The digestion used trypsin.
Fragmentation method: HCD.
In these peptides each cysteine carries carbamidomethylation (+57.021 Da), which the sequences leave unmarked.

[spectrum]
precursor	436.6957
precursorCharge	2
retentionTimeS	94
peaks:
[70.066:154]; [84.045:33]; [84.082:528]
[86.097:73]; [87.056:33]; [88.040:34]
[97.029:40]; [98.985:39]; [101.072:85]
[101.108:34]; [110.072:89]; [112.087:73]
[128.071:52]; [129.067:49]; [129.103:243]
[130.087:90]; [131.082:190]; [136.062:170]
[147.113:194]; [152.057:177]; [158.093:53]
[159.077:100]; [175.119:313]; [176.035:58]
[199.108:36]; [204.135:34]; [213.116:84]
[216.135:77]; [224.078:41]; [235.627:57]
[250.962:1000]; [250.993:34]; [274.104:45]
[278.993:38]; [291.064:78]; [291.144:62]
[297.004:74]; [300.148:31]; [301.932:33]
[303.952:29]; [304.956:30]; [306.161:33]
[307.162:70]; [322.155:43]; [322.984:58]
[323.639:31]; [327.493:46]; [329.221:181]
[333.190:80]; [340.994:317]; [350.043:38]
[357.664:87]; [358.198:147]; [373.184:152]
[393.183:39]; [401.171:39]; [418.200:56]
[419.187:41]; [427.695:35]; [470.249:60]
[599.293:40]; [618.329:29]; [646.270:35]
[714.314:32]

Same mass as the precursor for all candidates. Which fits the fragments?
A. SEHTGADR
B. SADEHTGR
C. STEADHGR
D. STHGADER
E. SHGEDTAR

The answer is SADEHTGR, option B. Matched b and y ions by option: 3 for A, 11 for B, 2 for C, 3 for D and 2 for E.

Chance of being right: 0.99
Fragment ions: 84.05 is Imm-E-18, 88.04 is Imm-D, 110.07 is Imm-H, 112.09 is Imm-R-17, 131.08 is a2, 158.09 is y1-17, 159.08 is b2, 175.12 is y1, 235.63 is y4^2, 274.10 is b3, 291.14 is y5-18^2, 300.15 is y5^2, 333.19 is y3, 357.66 is y6^2, 393.18 is y7^2, 427.70 is parent-18^2, 470.25 is y4, 599.29 is y5, 714.31 is y6